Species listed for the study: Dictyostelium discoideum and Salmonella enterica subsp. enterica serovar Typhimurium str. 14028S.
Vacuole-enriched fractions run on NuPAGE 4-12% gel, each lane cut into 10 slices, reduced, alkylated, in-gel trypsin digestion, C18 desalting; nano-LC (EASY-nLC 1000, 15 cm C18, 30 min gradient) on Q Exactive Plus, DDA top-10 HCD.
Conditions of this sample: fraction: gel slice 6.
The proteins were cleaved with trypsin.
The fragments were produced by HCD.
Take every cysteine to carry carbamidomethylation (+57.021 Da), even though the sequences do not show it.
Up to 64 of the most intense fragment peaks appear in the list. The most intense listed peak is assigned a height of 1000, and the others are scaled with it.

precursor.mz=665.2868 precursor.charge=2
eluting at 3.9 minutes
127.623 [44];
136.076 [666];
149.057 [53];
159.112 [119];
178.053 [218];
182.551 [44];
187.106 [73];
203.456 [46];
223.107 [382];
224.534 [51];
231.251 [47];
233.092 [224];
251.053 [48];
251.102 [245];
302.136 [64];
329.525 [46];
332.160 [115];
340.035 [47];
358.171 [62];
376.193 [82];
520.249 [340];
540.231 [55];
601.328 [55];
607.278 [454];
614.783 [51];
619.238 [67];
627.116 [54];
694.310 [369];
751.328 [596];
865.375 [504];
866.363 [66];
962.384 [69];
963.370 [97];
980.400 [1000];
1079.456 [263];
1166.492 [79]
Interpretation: YSVDNGSSGSGGSR [firm, 99%]
Mods: none; Molecular formula: C51H80N18O24; Mass error: -0.2 ppm; Matched intensity: 86%; Bond coverage: 9 of 13; Organism: Dictyostelium discoideum; Residues the ladder does not order: G9-S10, G11-R14
Annotated peaks: Imm-Y 136.08, int. SV-CO 159.11, int. SV 187.11, a2 223.11, b2-H2O 233.09, b2 251.10, int. SVD 302.14, b3-H2O 332.16, y4 376.19, y6 520.25, y12++ 540.23, y7 607.28, b6-NH3 619.24, y8 694.31, y9 751.33, y10 865.38, y11-H2O 962.38, y11-NH3 963.37, y11 980.40, y12 1079.46, y13 1166.49